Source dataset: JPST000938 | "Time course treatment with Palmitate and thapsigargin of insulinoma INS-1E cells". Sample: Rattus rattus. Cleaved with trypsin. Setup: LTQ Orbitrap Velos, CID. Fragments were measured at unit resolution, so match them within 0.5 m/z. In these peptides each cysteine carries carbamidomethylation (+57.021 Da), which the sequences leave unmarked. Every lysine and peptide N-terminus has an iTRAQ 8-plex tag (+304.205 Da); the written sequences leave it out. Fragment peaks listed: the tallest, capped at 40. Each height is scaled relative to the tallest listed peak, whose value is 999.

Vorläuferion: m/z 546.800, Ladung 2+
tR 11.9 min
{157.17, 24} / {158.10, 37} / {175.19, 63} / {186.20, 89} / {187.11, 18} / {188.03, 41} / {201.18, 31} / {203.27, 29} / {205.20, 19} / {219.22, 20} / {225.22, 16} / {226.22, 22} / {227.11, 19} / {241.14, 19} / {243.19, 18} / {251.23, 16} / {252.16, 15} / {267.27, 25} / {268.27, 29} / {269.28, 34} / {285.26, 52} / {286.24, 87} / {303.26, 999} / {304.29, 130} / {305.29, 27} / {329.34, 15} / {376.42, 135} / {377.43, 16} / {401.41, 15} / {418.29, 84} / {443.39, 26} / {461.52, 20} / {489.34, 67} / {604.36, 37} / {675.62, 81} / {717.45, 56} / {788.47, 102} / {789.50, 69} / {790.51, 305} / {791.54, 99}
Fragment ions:
157.17	y1-H2O
158.10	y1-NH3
175.19	y1
267.27	y4²⁺
285.26	y2-H2O
286.24	y2-NH3
303.26	y2
376.42	b1
377.43	b1+i
418.29	y3
489.34	b2
604.36	y5
675.62	b4
717.45	y6
790.51	b5
791.54	b5+i
Top hit: AIADDQR, probability 99%
Calculated monoisotopic mass: 1091.5878 Da
Intensity explained: 72%
Cleavages seen: 6 of 6
From protein: Ubiquitin conjugation factor E4 (Ube4b, A0A8I6GAW9)
Observed mass: 1091.585 Da
Stretches of unproven order: none